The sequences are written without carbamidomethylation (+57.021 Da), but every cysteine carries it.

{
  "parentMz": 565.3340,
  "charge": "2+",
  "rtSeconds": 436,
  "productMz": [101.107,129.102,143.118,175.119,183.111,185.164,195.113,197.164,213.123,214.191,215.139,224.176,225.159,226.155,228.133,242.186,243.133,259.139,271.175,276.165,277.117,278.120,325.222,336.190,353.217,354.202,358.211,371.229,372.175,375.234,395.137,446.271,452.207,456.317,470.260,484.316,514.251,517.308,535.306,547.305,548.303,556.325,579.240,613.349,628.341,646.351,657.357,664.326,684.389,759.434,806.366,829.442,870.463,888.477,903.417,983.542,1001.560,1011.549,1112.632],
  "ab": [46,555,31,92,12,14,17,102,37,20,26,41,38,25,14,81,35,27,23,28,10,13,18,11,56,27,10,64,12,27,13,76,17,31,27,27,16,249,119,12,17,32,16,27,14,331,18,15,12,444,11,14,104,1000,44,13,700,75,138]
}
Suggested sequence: KLELEAAVTR
Confidence in the match: firm, 99%
Not ruled out: none close
Modified residues: none
Formula: C49H88N14O16
Calculated monoisotopic mass: 1128.6503 Da
Error: +2.8 ppm
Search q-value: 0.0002
Precursor neutral mass: 1128.653 Da
Annotation: 101.107 a1; 175.119 y1; 214.191 a2; 215.139 internal LE-CO; 224.176 b2-H2O; 225.159 b2-NH3; 242.186 b2; 243.133 internal LE; 259.139 y2-NH3; 276.165 y2; 353.217 b3-H2O; 354.202 b3-NH3; 358.211 y3-NH3; 371.229 b3; 372.175 internal ELE; 375.234 y3; 446.271 y4; 456.317 a4; 484.316 b4; 517.308 y5; 556.325 parent-H2O^2+; 613.349 b5; 628.341 y6-H2O; 646.351 y6; 684.389 b6; 759.434 y7; 870.463 y8-H2O; 888.477 y8; 983.542 y9-H2O; 1001.560 y9

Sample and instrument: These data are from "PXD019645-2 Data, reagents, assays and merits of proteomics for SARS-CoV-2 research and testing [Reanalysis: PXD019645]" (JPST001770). The study provides deep-scale proteomes of cell lines used in SARS-CoV-2 research (Calu-3, Caco-2, ACE2-transfected A549 and Vero E6) and follows proteome changes in Vero E6 cells on viral infection. It also builds spectral libraries for DIA and PRM assays of SARS-CoV-2 proteins. Protease: trypsin. Spectra were acquired on Orbitrap Fusion Lumos.